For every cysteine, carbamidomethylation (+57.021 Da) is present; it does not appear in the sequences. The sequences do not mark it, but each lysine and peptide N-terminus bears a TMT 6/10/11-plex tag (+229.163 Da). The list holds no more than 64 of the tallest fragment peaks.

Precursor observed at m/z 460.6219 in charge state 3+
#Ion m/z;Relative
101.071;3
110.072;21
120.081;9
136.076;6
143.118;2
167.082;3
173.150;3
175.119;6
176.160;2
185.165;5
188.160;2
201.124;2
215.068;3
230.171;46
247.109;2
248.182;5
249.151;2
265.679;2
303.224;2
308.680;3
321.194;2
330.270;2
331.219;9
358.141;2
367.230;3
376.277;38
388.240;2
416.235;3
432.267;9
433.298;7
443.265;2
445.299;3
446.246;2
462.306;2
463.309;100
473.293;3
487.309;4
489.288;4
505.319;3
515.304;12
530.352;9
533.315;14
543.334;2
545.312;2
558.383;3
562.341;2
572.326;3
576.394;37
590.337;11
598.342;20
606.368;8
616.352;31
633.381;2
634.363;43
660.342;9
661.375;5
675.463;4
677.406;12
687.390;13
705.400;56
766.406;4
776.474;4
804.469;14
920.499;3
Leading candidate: TTTTAVISK
Posterior probability: 99%
Other candidates: none
Formula: C55[13C]8H112N12[15N]2O19
Precursor error: +0.1 ppm
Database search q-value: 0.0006
Organism: Homo sapiens
Measured neutral mass: 1378.844 Da
Residues the ladder does not order: none
Marked peaks: 376.277 [y1] | 463.309 [y2] | 576.394 [y3] | 675.463 [y4] | 331.219 [b1] | 432.267 [b2] | 533.315 [b3] | 634.363 [b4] | 705.400 [b5] | 804.469 [b6] | 445.299 [y2-H2O] | 558.383 [y3-H2O] | 515.304 [b3-H2O] | 616.352 [b4-H2O] | 687.390 [b5-H2O] | 303.224 [a1] | 505.319 [a3] | 606.368 [a4] | 677.406 [a5] | 776.474 [a6] | 201.124 [IS internal] | 230.171 [cleaved tag]

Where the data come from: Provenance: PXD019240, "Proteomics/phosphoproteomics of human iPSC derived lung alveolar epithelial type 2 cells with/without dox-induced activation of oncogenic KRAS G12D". Sample source (organism): Homo sapiens. Recorded for this sample: strain: iPSC line with NKX2-1 GFP and SFTPC tdTomato reporters; material: iPSC-derived alveolar epithelial type 2 cells; genotype: doxycycline-inducible KRAS G12D in AAVS1; extract: whole proteome; tmt mix: doxycycline vs vehicle. The digesting enzyme was trypsin. Spectra were acquired on Q Exactive HF-X. Note that fragments of known charge are reported as if singly charged.